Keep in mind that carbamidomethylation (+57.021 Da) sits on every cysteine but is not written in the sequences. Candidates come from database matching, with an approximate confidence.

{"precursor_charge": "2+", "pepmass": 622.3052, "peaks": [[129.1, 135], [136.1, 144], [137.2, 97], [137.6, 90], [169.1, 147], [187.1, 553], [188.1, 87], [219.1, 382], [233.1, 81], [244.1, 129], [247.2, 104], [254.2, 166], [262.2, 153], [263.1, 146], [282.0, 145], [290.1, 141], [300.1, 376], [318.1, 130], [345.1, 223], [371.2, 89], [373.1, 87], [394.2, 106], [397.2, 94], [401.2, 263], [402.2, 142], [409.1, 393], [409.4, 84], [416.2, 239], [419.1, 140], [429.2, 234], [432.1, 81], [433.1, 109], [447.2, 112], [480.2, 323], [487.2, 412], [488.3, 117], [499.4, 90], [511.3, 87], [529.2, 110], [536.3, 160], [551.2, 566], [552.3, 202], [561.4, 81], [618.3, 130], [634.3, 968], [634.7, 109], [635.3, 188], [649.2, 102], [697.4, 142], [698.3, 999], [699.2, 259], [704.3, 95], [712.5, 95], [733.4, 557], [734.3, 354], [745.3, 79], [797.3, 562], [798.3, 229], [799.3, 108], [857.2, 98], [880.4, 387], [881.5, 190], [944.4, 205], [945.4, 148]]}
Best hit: EGLFVFAAM(ox)DK - secure, 99%
Modified residues: oxidation on M9 | Theoretical neutral mass: 1242.5955 Da | Error: +0.3 ppm | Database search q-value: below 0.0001 | Protein: 3-hydroxyacyl-[acyl-carrier-protein] dehydratase FabZ (fabZ, Q10ZA2) | Location: 112-122 | Observed mass: 1242.596 Da
Assignments: 129.1 [y1-H2O], 169.1 [b2-H2O], 187.1 [b2], 244.1 [y2-H2O], 262.2 [y2], 282.0 [b3-H2O], 300.1 [b3], 409.1 [y3], 419.1 [a4], 429.2 [b4-H2O], 447.2 [b4], 480.2 [y4], 529.2 [y9++ or b5-NH3], 551.2 [y5], 552.3 [y5 M+1], 698.3 [y6], 699.2 [y6 M+1], 797.3 [y7], 798.3 [y7 M+1], 944.4 [y8], 945.4 [y8 M+1]

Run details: Sample origin: Trichodesmium erythraeum IMS101. Sample conditions: strain: IMS101. Proteins were digested with trypsin. Instrument of acquisition: Orbitrap Fusion. The fragment scans are low resolution (about ±0.5 m/z).